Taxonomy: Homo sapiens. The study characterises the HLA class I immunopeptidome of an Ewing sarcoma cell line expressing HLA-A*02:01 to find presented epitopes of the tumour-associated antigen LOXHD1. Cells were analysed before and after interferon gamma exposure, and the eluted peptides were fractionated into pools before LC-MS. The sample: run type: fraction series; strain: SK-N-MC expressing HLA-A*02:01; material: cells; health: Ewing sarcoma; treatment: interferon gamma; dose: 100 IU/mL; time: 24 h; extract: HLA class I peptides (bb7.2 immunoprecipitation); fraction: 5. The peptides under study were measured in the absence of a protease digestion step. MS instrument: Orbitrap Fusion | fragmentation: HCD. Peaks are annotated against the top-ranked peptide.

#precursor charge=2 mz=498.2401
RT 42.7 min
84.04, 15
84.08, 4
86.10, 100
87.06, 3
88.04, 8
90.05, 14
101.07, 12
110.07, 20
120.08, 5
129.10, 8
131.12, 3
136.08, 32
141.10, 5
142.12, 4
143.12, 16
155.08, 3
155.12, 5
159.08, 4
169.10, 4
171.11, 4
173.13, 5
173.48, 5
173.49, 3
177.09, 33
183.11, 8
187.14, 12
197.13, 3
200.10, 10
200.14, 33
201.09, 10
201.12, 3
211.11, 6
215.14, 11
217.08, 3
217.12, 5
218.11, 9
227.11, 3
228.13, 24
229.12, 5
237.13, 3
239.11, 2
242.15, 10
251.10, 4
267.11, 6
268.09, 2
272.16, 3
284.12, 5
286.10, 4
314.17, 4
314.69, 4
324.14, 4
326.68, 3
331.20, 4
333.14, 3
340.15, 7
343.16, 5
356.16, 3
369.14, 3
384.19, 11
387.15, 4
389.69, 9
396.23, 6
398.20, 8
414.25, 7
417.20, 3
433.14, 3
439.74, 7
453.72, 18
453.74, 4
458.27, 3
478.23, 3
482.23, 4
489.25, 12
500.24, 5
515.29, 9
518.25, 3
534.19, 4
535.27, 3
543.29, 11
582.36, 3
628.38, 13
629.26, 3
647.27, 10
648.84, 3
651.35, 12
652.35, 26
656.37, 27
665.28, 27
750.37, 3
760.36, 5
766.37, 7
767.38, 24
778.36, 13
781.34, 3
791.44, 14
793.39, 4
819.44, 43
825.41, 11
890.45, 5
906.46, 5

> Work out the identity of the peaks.
y1 +A = 90.05, y2 +Q = 218.11, y3 +L = 331.20, y4 +M[Oxidation] = 478.23, y7 +DST = 781.34, b2 +IT = 215.14, b4 +DS = 417.20, b5 +T = 518.25, b6 +M[Oxidation] = 665.28, b7 +L = 778.36, y2-H2O = 200.10, y2-NH3 = 201.09, y3-NH3 = 314.17, b2-H2O = 197.13, b5-H2O = 500.24, b6-H2O = 647.27, b7-H2O = 760.36, a2 = 187.14, a7 = 750.37, immonium Q-NH3 = 84.04, immonium L/I = 86.10, immonium D = 88.04, immonium Q = 101.07

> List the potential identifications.
- ITDSTM[Oxidation]LQA	very high
Apparently also in the isolation window: NLDPAVHEV [z=2] - b2 = 228.13, b3 = 343.16, y3 = 384.19, y6 = 651.35, y7 = 766.37